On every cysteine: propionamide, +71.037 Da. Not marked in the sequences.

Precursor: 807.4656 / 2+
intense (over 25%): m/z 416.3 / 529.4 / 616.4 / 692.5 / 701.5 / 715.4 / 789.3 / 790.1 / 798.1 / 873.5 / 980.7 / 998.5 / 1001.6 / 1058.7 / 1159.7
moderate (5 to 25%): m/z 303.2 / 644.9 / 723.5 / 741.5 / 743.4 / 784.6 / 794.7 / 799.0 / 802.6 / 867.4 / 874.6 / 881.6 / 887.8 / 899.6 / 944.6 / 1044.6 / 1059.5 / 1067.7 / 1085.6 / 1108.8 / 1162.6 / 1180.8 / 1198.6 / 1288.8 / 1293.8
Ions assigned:
ion	m/z
y2	303.2
y3	416.3
y4	529.4
y5	616.4
y6	715.4
y7	802.6
y8	873.5
y9	1001.6
y10	1058.7
y11	1159.7
y12	1288.8
y12++	644.9
y13++	701.5
b7	741.5
b9	899.6
b10	998.5
b11	1085.6
b12	1198.6
y13-H2O++	692.5
b7-H2O	723.5
b9-H2O	881.6
b11-H2O	1067.7
b13-H2O	1293.8
parent-H2O++	798.1
y8 iso1	874.6
y10 iso1	1059.5
What it could be:
* LVIETGQASVSIIQR	99%
Modified residues: none
Formula: C70H124N20O23
Calculated monoisotopic mass: 1612.9148 Da
Matched intensity: 77%
Cleavages seen: 12 of 14
Precursor neutral mass: 1612.917 Da
Residues whose order the peaks leave open: L1-V2, Q14-R15

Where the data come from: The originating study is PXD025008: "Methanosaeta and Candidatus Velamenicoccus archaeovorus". Conditions of this sample: run type: fraction series; organism: Methanosaeta and Candidatus Velamenicoccus archaeovorus (enrichment culture); material: cells; medium: methanogenic medium with limonene as carbon source; extract: 10 000 S pellet (10kS cells); fraction: gel slice 04. Proteolysis: trypsin. MS/MS on LTQ Orbitrap Velos, fragmentation by CID. Fragments were measured at unit resolution, so match them within 0.5 m/z.